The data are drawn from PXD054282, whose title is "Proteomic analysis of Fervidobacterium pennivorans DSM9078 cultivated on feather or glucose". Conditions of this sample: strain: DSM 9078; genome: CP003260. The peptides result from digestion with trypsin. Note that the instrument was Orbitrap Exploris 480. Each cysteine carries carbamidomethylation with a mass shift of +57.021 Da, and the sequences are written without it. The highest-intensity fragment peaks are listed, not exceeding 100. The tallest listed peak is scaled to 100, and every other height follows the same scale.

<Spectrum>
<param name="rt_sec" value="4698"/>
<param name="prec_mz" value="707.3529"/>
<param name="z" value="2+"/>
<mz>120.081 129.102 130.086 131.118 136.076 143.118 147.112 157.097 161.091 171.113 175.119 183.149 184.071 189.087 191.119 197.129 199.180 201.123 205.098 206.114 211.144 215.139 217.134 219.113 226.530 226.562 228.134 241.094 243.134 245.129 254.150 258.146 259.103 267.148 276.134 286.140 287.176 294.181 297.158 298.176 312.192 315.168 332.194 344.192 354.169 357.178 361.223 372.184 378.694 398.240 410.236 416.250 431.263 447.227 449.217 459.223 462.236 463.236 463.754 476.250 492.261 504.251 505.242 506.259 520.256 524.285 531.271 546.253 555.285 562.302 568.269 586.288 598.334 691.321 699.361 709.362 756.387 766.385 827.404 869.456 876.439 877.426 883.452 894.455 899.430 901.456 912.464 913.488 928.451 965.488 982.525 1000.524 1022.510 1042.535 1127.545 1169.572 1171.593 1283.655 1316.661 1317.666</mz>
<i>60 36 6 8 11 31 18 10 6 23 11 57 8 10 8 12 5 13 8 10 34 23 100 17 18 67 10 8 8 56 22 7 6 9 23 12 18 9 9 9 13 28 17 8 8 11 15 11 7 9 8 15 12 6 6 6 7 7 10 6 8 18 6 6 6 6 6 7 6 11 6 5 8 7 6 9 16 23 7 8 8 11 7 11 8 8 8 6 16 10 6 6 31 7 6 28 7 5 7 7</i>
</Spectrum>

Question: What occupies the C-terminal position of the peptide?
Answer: Residue: lysine (K).

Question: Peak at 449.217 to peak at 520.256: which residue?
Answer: The gap equals 71.039 and corresponds to alanine (A), which has a residue mass of 71.037.

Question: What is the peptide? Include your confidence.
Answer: PFFGAQGFMVNAK
Posterior probability: 0.99

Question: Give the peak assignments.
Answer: y1 at 147.11, y3 at 332.19, y4 at 431.26, y5 at 562.30, y6 at 709.36, y7 at 766.39, y8 at 894.46, y9 at 965.49, y10 at 1022.51, y11 at 1169.57, y12 at 1316.66, b2 at 245.13, b4 at 449.22, b5 at 520.26, y1-H2O at 129.10, y1-NH3 at 130.09, y2-NH3 at 201.12, y3-NH3 at 315.17, y8-NH3 at 877.43, a2 at 217.13, a5 at 492.26, internal-FGA at 276.13, Imm-F at 120.08, y12 M+1 at 1317.67

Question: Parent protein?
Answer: Maltose-binding periplasmic protein (Ferpe_0984, H9UC51), residues 278 to 290.

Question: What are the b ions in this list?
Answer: b2, b4 and b5.